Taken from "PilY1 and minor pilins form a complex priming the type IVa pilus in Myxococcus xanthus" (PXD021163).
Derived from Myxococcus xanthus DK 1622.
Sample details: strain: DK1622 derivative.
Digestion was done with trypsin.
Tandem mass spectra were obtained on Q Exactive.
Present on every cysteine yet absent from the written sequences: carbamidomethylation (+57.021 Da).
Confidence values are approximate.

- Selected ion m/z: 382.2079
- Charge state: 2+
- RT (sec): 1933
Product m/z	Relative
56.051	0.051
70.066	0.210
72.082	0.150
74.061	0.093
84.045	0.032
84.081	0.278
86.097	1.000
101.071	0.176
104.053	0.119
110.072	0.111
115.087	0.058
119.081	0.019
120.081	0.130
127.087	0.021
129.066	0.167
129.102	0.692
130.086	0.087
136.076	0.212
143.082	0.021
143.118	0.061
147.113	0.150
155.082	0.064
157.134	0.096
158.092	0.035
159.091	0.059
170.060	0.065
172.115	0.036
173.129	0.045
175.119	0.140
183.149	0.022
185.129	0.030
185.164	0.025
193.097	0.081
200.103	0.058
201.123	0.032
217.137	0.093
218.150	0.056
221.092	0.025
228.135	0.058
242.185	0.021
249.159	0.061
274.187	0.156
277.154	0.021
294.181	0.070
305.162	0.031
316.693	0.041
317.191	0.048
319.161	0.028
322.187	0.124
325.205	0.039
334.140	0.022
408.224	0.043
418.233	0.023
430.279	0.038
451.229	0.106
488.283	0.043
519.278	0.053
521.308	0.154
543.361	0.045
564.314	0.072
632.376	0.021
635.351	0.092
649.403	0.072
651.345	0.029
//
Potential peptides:
* GAALEFR (99%)
Modifications: none; Chemical formula: C34H54N10O10; Calculated mass: 762.4024 Da; Bonds covered: 5 of 6; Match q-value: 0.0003; Residues whose order the peaks leave open: G1-A2
Annotated peaks: 86.097 (imm. L/I), 101.071 (a2), 129.066 (b2), 175.119 (y1), 120.081 (imm. F), 322.187 (y2), 451.229 (y3), 635.351 (y5), 564.314 (y4), 200.103 (b3), 158.092 (y1-NH3), 84.045 (imm. E-H2O), 305.162 (y2-NH3)